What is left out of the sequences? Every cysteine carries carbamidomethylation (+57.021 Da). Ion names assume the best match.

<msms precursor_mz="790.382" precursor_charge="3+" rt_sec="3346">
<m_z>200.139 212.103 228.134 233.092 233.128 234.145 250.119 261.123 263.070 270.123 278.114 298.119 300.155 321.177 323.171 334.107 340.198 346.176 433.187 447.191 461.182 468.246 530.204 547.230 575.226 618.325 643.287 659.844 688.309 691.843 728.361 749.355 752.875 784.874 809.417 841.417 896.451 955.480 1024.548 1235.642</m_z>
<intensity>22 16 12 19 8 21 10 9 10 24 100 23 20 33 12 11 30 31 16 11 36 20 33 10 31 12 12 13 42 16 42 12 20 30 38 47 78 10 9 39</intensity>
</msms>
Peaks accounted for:
234.145 → y_2
321.177 → y_3
468.246 → y_4
728.361 → y_6
896.451 → y_8
1024.548 → y_9
1235.642 → y_11
618.325 → y_11^2
691.843 → y_12^2
749.355 → y_13^2
784.874 → y_14^2
841.417 → y_15^2
298.119 → b_2
461.182 → b_3
575.226 → b_4
688.309 → b_5
659.844 → y_12-CH4SO^2
752.875 → y_14-CH4SO^2
809.417 → y_15-CH4SO^2
270.123 → a_2
433.187 → a_3
547.230 → a_4
200.139 → internal NI-CO
212.103 → internal PN
228.134 → internal NI
233.128 → internal PY-CO
250.119 → internal YN-CO
261.123 → internal PY
263.070 → internal DM(ox)
278.114 → internal YN
300.155 → internal LAD
334.107 → internal ADM(ox)
340.198 → internal PNK
447.191 → internal LADM(ox)
Peptide call: (pyro)-QWYNILADM(ox)PNKPAPYFSSK (prob. 0.99)
Modified residues: cyclisation to pyroglutamate on the N-terminus and oxidation on M9
Intensity explained: 88%
Bond coverage: 14 of 19
Protein: Tryptophan synthase beta chain (trpB, A3DER4)
Protein positions: 19-38

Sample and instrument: The sample: organism: SEM1b microbial consortium (Ruminiclostridium thermocellum, Coprothermobacter proteolyticus, Methanothermobacter thermautotrophicus and others); material: cells from culture; medium: spruce cellulose medium; time: 23 h. The protein sample was treated with trypsin for digestion. MS instrument: Q Exactive | fragmentation: HCD.